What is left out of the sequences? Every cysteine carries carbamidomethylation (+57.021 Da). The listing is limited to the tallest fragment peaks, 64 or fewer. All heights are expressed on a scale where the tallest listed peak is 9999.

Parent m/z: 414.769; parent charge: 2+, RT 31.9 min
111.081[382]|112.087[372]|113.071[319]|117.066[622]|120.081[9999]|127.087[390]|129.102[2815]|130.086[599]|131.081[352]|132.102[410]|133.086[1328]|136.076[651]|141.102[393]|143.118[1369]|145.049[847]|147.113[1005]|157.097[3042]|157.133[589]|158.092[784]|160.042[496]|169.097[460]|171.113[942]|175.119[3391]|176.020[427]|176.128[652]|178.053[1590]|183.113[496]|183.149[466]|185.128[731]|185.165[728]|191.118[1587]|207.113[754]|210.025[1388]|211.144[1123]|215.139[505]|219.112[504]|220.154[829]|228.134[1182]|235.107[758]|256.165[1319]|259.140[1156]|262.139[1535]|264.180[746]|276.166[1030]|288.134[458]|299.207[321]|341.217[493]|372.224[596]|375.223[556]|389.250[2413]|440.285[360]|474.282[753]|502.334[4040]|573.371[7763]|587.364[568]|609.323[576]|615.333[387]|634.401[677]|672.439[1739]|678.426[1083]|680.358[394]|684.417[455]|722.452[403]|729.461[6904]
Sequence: VGVALLTR
Match confidence: 99%
Intensity explained: 53%; Bond coverage: 7 of 7; Measured neutral mass: 827.523 Da; Order not shown by the fragments: none
Marked peaks: immonium R-NH3 (112.087) | a2 (129.102) | VA-CO internal (143.118) | b2 (157.097) | AL-CO internal (157.133) | y1-NH3 (158.092) | VA internal (171.113) | y1 (175.119) | AL internal (185.128) | LT internal (215.139) | GVA internal (228.134) | b3 (256.165) | y2-NH3 (259.140) | y2 (276.166) | GVAL internal (341.217) | y3-NH3 (372.224) | y3 (389.250) | b5 (440.285) | y4 (502.334) | y5 (573.371) | y6 (672.439) | y7 (729.461)

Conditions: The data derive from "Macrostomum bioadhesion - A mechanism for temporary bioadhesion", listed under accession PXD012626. Derived from Macrostomum lignano. Experimental condition: strain: DV1; material: adhesive footprints. The protease used was trypsin. The fragmentation method was HCD, and the measurements were made on Q Exactive.